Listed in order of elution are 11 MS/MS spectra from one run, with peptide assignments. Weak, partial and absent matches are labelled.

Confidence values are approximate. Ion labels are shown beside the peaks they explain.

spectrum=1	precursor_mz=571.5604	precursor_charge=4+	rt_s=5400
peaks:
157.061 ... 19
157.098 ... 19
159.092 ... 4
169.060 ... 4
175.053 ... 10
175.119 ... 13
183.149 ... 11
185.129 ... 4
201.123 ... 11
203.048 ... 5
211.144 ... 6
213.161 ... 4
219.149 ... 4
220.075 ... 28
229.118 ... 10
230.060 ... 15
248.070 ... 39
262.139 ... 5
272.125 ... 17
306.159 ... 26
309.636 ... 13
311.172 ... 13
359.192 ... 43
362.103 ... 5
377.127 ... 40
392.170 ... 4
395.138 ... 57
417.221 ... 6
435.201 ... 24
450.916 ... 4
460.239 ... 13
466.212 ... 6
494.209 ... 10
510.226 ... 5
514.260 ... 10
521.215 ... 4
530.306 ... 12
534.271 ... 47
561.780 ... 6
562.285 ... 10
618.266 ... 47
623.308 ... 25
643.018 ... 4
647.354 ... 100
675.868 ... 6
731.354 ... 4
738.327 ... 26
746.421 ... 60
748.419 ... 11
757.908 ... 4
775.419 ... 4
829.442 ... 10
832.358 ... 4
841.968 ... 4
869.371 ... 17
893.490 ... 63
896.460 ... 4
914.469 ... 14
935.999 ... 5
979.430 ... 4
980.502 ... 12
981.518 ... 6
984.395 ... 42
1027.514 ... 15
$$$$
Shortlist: no reliable match

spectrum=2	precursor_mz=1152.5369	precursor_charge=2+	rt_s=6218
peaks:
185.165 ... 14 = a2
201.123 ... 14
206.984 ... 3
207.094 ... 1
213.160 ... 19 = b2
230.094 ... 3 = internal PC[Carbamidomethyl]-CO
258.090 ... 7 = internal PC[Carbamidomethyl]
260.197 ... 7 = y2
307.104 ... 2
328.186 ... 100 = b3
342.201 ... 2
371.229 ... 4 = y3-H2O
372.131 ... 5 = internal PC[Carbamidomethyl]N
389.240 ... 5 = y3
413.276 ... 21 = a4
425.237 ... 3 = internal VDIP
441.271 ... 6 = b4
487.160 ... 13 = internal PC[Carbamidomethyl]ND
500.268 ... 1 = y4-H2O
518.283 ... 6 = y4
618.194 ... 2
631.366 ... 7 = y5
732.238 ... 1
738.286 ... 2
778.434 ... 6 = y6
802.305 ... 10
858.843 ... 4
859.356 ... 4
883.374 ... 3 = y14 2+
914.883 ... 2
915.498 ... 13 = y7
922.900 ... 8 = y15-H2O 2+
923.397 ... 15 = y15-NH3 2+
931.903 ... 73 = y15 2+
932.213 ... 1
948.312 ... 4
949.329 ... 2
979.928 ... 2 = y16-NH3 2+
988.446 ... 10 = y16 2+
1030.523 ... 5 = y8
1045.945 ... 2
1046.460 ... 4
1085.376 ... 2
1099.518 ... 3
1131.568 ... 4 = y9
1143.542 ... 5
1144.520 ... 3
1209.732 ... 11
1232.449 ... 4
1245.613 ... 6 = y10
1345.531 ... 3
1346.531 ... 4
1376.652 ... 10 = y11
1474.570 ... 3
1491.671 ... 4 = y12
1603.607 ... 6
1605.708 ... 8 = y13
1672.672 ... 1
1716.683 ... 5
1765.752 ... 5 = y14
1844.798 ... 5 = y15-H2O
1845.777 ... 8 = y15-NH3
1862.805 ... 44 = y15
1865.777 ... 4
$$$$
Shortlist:
1. IVDIPC[Carbamidomethyl]NDMNTDHFLEEIK via the M+1 peak | firm, 99%
PTMs: carbamidomethylation on C6
Bond coverage: 16 of 18

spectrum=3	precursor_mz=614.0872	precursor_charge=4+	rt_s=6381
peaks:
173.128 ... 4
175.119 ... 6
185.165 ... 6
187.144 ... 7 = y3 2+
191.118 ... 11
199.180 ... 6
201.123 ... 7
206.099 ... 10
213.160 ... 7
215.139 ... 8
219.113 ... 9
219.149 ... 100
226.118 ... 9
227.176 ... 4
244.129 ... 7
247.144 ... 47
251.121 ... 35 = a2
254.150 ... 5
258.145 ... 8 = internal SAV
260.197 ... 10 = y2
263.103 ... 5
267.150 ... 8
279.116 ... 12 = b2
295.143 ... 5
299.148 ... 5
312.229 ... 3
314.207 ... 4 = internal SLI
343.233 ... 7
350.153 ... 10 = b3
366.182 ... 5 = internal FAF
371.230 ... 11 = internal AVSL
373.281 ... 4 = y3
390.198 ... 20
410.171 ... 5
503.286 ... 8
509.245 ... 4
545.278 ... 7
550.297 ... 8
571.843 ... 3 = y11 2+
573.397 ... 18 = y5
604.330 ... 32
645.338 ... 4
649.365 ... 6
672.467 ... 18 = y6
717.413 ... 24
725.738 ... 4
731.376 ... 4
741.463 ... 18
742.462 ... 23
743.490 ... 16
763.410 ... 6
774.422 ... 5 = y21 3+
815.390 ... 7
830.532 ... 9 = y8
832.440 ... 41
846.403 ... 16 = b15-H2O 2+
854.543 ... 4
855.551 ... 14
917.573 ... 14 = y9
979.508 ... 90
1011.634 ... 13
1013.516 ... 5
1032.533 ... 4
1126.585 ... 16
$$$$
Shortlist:
1. MFAFVDKDKDLPQSSAVSLILK via the M+1 peak | firm, 99%
PTMs: none
Bond coverage: 10 of 21

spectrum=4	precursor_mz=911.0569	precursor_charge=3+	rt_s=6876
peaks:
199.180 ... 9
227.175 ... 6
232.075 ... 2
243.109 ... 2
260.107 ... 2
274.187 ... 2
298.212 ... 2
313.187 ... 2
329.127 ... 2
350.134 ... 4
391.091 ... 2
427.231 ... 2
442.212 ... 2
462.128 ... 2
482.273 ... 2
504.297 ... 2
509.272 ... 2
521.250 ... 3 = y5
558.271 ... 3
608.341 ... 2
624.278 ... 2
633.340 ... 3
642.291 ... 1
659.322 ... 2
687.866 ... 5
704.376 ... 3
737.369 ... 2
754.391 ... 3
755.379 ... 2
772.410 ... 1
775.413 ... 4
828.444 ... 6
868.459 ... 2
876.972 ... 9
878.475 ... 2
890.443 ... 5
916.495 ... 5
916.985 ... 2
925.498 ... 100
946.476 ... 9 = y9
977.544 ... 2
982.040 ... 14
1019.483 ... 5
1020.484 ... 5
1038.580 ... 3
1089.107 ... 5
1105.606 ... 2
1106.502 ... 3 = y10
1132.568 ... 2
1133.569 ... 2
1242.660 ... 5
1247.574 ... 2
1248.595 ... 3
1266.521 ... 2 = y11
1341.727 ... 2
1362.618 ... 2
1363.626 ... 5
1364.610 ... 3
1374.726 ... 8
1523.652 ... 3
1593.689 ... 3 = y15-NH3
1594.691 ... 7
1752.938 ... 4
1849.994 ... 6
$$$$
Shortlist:
1. [Carbamyl]-DAFMMHPTFGSVTC[Carbamidomethyl]C[Carbamidomethyl]PTNIGTGMR | speculative, 30%

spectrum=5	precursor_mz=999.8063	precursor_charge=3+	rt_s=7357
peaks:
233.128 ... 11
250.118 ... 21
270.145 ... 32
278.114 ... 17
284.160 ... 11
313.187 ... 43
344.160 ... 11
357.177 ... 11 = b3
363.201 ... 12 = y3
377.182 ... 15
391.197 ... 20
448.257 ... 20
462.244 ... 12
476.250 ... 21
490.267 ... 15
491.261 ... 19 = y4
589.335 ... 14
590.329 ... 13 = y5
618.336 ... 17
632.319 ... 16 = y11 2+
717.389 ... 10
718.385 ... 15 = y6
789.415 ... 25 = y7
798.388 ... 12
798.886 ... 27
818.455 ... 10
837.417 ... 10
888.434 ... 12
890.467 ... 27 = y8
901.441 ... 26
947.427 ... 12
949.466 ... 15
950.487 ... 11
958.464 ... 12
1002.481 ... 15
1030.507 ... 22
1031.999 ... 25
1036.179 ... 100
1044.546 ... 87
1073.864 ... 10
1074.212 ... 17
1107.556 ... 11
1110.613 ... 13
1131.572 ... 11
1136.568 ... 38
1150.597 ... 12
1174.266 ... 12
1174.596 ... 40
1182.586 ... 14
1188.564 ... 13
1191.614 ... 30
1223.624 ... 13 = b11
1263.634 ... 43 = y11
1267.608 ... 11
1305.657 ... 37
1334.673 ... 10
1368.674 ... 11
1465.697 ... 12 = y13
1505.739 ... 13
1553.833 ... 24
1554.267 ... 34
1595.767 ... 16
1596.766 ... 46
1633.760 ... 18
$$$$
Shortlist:
1. DLQAQTEPIINC[Carbamidomethyl]FSDPEFTAQVQSTR via the M+2 peak | fair, 75%
2. DLQAQTEPIIN[Deamidated]C[Carbamidomethyl]FSDPEFTAQVQSTR via the M+1 peak | speculative, 10%

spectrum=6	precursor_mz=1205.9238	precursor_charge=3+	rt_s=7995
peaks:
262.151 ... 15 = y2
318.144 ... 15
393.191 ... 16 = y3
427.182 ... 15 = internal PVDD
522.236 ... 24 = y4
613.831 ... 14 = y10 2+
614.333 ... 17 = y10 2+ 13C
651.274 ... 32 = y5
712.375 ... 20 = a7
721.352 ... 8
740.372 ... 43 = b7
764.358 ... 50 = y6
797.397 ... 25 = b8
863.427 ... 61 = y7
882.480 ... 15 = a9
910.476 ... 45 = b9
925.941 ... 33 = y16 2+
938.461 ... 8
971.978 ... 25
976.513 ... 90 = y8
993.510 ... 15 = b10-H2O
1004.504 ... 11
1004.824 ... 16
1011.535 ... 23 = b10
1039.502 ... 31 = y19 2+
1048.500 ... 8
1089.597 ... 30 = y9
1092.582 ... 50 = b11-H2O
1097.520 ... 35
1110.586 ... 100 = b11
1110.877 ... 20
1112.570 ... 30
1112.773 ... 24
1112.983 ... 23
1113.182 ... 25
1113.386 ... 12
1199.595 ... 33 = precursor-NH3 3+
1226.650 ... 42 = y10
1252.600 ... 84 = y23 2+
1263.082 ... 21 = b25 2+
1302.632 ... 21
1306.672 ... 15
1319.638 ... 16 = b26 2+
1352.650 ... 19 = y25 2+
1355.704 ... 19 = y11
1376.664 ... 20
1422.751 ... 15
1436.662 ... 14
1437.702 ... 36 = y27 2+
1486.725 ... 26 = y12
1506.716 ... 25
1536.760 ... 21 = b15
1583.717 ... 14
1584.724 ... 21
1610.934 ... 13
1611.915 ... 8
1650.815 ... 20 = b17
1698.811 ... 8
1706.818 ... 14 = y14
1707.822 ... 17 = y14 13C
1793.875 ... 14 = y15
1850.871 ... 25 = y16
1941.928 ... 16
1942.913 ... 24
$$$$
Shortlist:
1. LGDLGFHGITVPVDDGGIGSGYMEHIIVLEEMSR via the M+2 peak | firm, 99%
PTMs: none
Bond coverage: 21 of 33

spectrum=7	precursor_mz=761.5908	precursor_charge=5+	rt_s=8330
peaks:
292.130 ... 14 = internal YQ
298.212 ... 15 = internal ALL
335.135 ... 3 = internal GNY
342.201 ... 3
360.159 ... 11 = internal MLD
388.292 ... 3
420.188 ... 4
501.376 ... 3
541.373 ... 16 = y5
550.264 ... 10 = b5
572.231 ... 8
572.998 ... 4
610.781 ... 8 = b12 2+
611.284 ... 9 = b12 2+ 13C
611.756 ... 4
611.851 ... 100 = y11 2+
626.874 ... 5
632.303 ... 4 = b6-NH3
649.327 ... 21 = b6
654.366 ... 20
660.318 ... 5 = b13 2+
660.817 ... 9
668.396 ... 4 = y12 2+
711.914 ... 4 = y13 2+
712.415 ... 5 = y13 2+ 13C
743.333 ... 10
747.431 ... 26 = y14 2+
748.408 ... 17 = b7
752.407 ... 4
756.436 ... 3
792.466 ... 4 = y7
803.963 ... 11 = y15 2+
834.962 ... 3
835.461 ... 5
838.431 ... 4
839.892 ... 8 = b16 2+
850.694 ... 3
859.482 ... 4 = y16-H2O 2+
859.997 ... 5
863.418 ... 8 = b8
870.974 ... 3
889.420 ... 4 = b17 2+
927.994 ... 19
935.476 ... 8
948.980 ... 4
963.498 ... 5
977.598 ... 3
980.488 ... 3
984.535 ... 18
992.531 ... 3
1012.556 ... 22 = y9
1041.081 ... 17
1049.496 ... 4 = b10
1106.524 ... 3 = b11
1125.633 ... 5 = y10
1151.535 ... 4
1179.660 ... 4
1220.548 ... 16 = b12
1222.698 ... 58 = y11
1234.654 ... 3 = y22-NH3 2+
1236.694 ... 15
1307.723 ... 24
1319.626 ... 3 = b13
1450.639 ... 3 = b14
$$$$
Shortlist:
1. SKGNYVVDADGNVMLDVYQQ[Deamidated]IASIPLGYNHPALLK | speculative, 35%
2. SKGNYVVDADGNVMLDVYQ[Deamidated]QIASIPLGYNHPALLK | speculative, 30%
3. SKGNYVVDADGNVMLDVYQQIASIPLGYNHPALLK via the M+1 peak | speculative, 25%

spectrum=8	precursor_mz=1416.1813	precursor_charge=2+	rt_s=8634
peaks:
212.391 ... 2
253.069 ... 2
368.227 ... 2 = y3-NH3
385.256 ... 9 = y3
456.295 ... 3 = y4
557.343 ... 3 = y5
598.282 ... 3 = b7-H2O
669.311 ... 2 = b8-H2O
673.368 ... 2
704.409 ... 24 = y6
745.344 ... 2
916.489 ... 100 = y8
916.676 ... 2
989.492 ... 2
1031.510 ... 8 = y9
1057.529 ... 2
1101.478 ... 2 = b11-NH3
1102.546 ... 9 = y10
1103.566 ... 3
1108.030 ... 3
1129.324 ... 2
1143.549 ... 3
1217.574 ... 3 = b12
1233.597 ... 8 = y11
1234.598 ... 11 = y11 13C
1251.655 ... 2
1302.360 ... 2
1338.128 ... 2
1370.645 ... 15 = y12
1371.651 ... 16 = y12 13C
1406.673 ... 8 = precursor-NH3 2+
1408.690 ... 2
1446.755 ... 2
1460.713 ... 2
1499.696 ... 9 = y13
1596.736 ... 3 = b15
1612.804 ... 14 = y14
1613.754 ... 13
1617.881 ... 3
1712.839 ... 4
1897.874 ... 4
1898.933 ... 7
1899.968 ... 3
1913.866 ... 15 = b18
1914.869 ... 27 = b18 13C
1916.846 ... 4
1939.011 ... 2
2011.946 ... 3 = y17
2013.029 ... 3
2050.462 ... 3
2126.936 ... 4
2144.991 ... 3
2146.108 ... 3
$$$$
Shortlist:
1. GVGTTEAAMNWVLEHMADPDFTAPLR via the M+2 peak | good, 90%
PTMs: none
Bond coverage: 12 of 25

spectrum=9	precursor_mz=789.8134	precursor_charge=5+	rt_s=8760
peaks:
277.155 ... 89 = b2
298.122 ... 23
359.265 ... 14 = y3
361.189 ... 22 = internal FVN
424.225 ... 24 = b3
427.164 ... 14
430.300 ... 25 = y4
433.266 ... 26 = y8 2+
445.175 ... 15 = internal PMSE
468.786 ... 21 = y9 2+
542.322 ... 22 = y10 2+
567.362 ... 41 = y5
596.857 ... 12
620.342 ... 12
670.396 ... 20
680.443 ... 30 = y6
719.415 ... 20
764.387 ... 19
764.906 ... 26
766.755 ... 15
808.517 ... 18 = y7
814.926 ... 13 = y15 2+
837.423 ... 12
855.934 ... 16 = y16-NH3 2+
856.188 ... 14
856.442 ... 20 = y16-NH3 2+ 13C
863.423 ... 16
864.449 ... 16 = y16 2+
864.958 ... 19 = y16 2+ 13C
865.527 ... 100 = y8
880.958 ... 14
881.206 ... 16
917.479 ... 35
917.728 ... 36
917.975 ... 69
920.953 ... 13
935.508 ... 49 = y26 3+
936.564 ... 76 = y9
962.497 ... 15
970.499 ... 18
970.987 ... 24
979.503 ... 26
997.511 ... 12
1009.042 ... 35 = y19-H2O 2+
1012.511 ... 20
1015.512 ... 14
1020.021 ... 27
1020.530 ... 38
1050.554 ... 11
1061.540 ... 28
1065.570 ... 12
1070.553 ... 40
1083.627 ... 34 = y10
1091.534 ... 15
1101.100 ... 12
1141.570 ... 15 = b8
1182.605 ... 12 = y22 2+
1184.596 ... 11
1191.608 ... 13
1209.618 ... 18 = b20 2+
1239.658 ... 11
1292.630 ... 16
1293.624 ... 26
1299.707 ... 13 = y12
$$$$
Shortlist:
1. YIFVNWK[Carbamyl]M[Oxidation]VEVLAEEAHVVTPMSEFAGQIHAIVK | speculative, 35%

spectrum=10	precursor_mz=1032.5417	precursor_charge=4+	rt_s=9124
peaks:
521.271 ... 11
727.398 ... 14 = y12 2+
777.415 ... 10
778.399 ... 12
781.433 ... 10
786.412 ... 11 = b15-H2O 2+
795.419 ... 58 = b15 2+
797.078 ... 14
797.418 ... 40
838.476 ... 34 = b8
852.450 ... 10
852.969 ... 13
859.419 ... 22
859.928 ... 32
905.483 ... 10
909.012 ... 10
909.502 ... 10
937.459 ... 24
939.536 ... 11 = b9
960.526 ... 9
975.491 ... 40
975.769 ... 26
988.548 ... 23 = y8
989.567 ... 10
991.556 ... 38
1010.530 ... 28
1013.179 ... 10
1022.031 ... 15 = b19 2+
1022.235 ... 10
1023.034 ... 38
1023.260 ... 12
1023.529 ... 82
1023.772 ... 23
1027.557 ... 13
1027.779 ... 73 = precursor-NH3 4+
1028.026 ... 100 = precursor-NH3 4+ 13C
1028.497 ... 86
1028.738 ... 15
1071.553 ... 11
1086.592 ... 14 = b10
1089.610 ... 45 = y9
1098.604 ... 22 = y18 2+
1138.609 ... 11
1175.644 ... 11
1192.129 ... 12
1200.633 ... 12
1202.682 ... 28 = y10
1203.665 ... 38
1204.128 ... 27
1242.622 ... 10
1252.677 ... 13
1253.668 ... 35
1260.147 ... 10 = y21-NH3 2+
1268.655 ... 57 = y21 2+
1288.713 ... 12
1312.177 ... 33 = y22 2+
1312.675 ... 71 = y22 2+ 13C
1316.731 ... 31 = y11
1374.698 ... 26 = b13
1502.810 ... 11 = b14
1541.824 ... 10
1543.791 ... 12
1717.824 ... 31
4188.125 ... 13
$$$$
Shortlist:
1. IDRPSGIVTFSSNKSPNEILNEWSHNLTTLMQLLNR via the M+2 peak | good, 90%
PTMs: none
Bond coverage: 13 of 35

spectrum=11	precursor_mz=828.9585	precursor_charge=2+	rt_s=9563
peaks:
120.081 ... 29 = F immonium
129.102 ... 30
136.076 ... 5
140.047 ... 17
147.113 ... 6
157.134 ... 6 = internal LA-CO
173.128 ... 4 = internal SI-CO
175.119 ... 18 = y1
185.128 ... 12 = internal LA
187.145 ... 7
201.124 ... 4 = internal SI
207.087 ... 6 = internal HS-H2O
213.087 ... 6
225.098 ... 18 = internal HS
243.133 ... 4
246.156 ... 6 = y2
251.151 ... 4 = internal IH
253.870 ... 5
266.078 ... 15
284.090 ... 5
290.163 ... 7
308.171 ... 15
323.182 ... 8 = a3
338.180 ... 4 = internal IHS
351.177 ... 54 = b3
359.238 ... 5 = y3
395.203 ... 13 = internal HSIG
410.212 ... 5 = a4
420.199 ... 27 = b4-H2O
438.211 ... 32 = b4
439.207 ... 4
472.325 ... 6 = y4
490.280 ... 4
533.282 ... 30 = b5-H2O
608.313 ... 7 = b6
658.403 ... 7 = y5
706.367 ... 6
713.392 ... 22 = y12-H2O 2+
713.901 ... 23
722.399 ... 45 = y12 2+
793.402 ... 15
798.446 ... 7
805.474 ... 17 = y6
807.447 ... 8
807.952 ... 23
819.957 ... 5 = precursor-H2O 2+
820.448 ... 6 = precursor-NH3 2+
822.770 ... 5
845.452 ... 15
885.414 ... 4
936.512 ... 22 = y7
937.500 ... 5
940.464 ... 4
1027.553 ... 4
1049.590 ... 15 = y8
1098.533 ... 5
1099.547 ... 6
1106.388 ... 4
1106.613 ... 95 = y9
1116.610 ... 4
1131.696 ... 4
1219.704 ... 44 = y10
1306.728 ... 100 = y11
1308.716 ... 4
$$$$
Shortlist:
1. [Carbamyl]-GIHSIGLMFWLLAR | good, 90%
PTMs: carbamylation on the N-terminus
Bond coverage: 12 of 13

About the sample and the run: Sample from Nematostella vectensis. Enzyme: trypsin. Precursors were fragmented using HCD; instrument: Q Exactive.